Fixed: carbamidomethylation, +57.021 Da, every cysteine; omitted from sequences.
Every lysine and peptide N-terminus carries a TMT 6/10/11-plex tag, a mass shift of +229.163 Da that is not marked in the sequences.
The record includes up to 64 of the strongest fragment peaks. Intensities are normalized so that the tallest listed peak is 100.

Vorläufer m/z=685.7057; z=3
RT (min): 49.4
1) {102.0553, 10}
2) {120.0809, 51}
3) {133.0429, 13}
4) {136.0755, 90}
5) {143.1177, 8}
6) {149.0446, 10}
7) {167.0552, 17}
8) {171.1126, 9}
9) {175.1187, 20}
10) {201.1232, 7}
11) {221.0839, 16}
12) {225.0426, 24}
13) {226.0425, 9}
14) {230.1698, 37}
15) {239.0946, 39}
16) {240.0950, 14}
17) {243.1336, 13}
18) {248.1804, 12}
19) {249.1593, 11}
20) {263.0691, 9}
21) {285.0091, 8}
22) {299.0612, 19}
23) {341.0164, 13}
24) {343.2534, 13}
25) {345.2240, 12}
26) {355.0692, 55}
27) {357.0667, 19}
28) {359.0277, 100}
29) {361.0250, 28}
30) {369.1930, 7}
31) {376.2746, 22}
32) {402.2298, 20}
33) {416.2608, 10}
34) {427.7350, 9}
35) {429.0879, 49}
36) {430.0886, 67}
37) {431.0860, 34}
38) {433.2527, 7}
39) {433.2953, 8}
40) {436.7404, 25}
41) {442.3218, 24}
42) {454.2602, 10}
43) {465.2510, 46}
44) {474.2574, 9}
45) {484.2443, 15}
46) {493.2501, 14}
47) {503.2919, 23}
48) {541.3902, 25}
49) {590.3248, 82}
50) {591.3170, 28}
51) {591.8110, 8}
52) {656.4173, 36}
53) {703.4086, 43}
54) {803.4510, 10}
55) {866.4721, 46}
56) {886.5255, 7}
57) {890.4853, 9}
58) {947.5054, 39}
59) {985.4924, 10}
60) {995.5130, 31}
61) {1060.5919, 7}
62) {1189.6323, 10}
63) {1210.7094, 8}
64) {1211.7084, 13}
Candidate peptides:
1. IVVDM(ox)SGLEYISSAGLR | 99%
Formula: C87[13C]4H152N21[15N]O29S | Calculated mass: 2054.0921 Da | Bonds covered: 15 of 16 | Species: Oceanidesulfovibrio marinus | Neutral mass: 2054.095 Da
Explained peaks: 175.1187 (y1), 345.2240 (y3), 416.2608 (y4), 503.2919 (y5), 590.3248 (y6), 703.4086 (y7), 866.4721 (y8), 995.5130 (y9), 343.2534 (b1), 442.3218 (b2), 541.3902 (b3), 656.4173 (b4), 803.4510 (b5), 890.4853 (b6), 947.5054 (b7), 1060.5919 (b8), 1189.6323 (b9), 102.0553 (imm(E)), 136.0755 (imm(Y)), 230.1698 (intact tag)

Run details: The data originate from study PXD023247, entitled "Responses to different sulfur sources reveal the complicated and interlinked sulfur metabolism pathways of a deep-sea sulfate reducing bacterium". Taxonomy: Oceanidesulfovibrio marinus. The sample: run type: fraction series; strain: CS1; material: cells. The enzyme used for digestion was trypsin. Instrument: Q Exactive Plus (fragmentation by HCD).